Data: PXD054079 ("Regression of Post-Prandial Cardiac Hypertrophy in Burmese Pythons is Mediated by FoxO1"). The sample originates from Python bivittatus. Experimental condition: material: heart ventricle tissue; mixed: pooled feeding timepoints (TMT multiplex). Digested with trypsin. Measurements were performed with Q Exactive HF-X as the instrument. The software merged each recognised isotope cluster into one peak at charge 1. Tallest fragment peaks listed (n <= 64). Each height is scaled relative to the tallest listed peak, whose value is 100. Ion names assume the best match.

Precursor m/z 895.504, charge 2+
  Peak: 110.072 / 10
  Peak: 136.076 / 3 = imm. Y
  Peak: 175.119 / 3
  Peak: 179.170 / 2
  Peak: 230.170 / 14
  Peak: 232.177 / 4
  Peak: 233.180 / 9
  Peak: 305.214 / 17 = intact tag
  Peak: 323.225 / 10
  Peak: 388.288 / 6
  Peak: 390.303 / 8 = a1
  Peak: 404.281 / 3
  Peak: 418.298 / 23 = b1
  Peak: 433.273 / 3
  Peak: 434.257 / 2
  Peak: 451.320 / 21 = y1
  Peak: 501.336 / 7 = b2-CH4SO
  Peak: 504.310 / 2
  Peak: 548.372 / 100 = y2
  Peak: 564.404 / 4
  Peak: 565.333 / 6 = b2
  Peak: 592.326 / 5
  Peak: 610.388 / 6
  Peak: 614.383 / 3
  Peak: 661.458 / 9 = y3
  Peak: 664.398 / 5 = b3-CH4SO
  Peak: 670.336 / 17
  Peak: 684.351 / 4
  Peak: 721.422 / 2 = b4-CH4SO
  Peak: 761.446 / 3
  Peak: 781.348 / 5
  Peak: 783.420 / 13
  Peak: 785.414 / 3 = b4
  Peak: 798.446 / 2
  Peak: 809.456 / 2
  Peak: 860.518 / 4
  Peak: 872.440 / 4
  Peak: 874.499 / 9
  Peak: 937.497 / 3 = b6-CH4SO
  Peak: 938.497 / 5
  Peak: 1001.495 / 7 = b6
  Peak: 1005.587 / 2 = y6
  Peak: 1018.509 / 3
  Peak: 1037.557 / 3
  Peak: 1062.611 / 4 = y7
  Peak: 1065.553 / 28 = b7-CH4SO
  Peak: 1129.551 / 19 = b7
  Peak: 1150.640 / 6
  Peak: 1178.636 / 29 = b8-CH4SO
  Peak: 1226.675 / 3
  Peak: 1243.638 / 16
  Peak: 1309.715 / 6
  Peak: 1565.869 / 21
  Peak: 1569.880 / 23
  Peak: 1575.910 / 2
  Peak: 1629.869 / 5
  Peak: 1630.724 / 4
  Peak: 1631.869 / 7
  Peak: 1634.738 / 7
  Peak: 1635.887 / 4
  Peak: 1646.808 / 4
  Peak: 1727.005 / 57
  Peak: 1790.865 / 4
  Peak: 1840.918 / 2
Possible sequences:
1. (tmtpro)-LM(ox)YGSEQIPK(tmtpro) - confident, 99%
Modifications: a TMTpro tag on the N-terminus, oxidation on M2 and a TMTpro tag on K10 | Formula: C68[13C]14H134N14[15N]4O23S | Calculated monoisotopic mass: 1788.9941 Da | Cleavages seen: 8 of 9 | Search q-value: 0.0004 | Species: Python bivittatus | Measured neutral mass: 1788.993 Da | Order not fixed by the main ion series: S5-E6